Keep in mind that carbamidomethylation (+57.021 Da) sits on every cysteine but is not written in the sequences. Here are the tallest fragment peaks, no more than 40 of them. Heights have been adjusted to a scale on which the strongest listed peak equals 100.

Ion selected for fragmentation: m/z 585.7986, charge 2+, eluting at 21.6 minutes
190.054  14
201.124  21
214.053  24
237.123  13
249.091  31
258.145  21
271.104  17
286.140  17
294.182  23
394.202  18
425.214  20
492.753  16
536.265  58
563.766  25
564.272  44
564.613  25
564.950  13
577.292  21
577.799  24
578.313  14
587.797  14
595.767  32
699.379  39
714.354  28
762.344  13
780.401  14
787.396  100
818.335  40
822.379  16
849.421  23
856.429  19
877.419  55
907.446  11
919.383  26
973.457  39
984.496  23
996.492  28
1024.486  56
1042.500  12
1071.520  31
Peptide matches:
1) VSQNREYFK [0.99]
PTMs: none | Calculated mass: 1169.5829 Da | Precursor mass error: -0.2 ppm | Explained intensity: 37% | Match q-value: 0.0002 | From protein: Neutrophil gelatinase-associated lipocalin (LCN2, P80188) | Precursor neutral mass: 1169.583 Da | Order not shown by the fragments: N4-E6
Peak annotations: 294.182 = y2+, 856.429 = y6+, 984.496 = y7+, 492.753 = y7++, 1071.520 = y8+, 536.265 = y8++, 714.354 = b6+, 877.419 = b7+, 1024.486 = b8+, 849.421 = a7+, 996.492 = a8+, 577.292 = p-NH3++, 577.799 = p-NH3++ isotope

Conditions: Sample origin: Homo sapiens. Six colorectal cancer cell lines were exposed to lipopolysaccharide or left untreated to mimic perioperative bacterial product exposure. Their secretomes were split into soluble and extracellular vesicle fractions and profiled by label-free proteomics. The sample: health: colorectal cancer. The protease here was trypsin. Note that the data were acquired on Q Exactive with HCD fragmentation.